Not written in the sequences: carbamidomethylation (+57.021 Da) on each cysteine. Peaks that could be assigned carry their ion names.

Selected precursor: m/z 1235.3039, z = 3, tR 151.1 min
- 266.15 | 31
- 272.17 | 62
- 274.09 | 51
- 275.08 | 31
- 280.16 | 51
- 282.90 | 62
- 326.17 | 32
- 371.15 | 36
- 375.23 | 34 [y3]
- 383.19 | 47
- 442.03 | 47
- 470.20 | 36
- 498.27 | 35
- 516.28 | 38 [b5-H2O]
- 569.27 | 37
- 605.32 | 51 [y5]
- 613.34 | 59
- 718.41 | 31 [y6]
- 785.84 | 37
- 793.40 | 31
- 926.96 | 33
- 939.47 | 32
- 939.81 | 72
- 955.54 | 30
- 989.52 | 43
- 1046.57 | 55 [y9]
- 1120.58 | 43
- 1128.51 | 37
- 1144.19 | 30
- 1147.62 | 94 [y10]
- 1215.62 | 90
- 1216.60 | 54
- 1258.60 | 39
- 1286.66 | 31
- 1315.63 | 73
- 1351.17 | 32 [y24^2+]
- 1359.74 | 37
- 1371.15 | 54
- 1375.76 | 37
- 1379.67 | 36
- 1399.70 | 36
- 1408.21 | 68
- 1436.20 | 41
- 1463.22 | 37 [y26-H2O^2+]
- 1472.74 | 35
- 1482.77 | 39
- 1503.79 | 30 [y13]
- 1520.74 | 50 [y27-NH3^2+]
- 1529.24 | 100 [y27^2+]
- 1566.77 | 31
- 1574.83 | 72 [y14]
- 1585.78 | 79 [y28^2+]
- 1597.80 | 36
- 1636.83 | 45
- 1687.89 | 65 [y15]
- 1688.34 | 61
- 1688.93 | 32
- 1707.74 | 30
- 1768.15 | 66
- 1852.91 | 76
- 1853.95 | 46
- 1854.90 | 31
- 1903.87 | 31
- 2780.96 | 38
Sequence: AFLTTLNELNDYAGQHEVIAENLTSQIITELSR
ID confidence: 0.90
Elemental formula: C162H259N43O56 | Calculated mass: 3702.8741 Da | Error: +4.3 ppm | Matched intensity: 26% | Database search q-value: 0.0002 | From protein: Formin binding protein 1 (FNBP1, A0A671X6J2) | Protein positions: 96-128 | Residues whose order the peaks leave open: A1-T5, N7-L9, N10-V18, E21-L23, S25-I27, T29-E30, L31-R33

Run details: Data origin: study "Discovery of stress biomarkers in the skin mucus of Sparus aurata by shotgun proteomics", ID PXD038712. organism=Sparus aurata. Proteins were cut into peptides with trypsin. Spectrometer: Q Exactive.